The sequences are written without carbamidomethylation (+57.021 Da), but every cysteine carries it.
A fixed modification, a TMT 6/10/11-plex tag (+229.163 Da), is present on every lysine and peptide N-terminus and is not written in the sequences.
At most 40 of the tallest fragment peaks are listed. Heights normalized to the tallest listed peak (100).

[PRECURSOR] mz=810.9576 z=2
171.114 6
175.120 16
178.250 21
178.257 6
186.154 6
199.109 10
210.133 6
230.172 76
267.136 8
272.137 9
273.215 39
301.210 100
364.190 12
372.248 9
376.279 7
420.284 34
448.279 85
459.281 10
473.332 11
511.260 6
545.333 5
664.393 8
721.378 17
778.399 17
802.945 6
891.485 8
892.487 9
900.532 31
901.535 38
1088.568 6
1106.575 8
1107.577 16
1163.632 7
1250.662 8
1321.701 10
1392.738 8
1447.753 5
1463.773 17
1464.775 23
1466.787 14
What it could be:
* AASFDGLTNILNR	99%
Modifications: only the fixed ones | Calculated monoisotopic mass: 1619.8834 Da | Precursor mass error: +10.6 ppm | Bonds covered: 8 of 12 | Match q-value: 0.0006 | Protein's organism: Desulfitobacterium hafniense | Precursor neutral mass: 1619.901 Da | Residues whose order the peaks leave open: F4-D5, T8-N9, I10-N12
Assignments: 175.120 = y1; 230.172 = cleaved tag; 272.137 = y2-NH3; 273.215 = a1; 301.210 = b1; 372.248 = b2; 459.281 = b3; 721.378 = b5; 778.399 = b6; 891.485 = b7; 900.532 = y8; 1088.568 = b9-H2O; 1106.575 = b9

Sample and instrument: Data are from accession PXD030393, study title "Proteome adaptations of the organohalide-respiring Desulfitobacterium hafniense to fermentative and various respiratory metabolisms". This sample is of Desulfitobacterium hafniense DCB-2 origin. Recorded for this sample: strain: DCB-2; material: cells; extract: OFF-Gel peptide fraction; fraction: 07. Peptides were produced with trypsin as the protease. These are HCD spectra acquired on Orbitrap Fusion Lumos.